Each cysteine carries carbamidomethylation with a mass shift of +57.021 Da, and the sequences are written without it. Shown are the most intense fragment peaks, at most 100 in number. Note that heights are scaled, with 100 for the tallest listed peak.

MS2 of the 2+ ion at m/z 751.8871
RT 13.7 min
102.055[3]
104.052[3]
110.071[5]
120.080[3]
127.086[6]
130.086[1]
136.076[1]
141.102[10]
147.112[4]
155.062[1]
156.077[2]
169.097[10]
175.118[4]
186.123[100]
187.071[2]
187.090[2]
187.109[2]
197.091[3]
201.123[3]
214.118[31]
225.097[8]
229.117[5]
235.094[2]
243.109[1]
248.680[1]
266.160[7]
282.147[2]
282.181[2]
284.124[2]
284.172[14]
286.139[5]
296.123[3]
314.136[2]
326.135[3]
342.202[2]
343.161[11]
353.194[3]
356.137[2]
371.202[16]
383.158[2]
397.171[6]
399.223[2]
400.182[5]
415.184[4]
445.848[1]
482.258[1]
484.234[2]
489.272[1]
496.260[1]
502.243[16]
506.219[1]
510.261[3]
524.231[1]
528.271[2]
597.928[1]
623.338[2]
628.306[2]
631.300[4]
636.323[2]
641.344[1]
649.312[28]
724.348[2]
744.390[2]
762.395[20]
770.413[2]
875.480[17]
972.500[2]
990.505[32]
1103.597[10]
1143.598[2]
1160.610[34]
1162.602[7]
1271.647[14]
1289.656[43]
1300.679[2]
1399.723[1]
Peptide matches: {"NVEGLDLLFMSHK": "99%"}
Formula: C67H107N17O20S; Theoretical neutral mass: 1501.7599 Da; Explained intensity: 84%; Bonds covered: 11 of 12; Measured neutral mass: 1501.760 Da
Peaks accounted for:
147.11 y1
284.17 y2
371.20 y3
502.24 y4
649.31 y5
762.40 y6
875.48 y7
990.51 y8
1103.60 y9
1160.61 y10
1289.66 y11
214.12 b2
343.16 b3
400.18 b4
130.09 y1-NH3
266.16 y2-H2O
353.19 y3-H2O
484.23 y4-H2O
631.30 y5-H2O
744.39 y6-H2O
972.50 y8-H2O
1271.65 y11-H2O
636.32 y11-H2O 2+
197.09 b2-NH3
326.14 b3-NH3
383.16 b4-NH3
724.35 b7-NH3
186.12 a2
187.07 internal-EG
201.12 internal-VE-CO
225.10 internal-SH
229.12 internal-VE
286.14 internal-VEG
342.20 internal-LDL
356.14 internal-MSH
399.22 internal-VEGL
415.18 internal-EGLD
489.27 internal-DLLF
102.06 Imm-E
104.05 Imm-M
110.07 Imm-H
120.08 Imm-F

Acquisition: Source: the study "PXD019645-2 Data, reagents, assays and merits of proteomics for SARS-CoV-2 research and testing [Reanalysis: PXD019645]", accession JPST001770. Digestion enzyme: trypsin. Spectrometer: Orbitrap Fusion Lumos.